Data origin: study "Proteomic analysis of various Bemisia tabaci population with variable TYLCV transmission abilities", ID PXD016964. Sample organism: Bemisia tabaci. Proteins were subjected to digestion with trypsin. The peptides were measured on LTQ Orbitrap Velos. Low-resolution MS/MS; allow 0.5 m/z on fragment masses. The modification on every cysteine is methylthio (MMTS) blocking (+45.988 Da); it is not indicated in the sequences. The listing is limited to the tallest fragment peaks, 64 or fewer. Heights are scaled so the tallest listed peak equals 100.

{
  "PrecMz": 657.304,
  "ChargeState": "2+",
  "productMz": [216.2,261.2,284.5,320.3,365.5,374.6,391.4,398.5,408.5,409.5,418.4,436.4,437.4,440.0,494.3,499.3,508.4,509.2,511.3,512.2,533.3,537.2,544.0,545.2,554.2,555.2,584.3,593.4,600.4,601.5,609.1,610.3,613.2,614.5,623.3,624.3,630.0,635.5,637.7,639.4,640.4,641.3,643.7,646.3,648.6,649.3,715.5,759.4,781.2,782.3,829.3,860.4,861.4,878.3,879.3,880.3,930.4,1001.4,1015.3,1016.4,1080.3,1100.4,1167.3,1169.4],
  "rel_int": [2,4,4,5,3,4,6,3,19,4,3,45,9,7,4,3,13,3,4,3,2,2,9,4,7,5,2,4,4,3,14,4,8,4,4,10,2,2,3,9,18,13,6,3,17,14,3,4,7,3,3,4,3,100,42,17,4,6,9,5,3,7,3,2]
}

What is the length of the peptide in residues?
The peptide is 13 residues long.

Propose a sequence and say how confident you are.
GGIAHPPETACSK (confidence 99%)

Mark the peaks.
436.4 [b5] | 437.4 [b5 isotope] | 508.4 [y9^2] | 533.3 [b6] | 537.2 [y5-H2O] | 544.0 [y10^2] | 555.2 [y5] | 648.6 [prec-H2O^2] | 759.4 [b8] | 781.2 [y7] | 782.3 [y7 isotope] | 878.3 [y8] | 879.3 [y8 isotope] | 1015.3 [y9] | 1016.4 [y9 isotope] | 1080.3 [b11] | 1167.3 [b12]

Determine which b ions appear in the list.
b5, b6, b8, b11 and b12.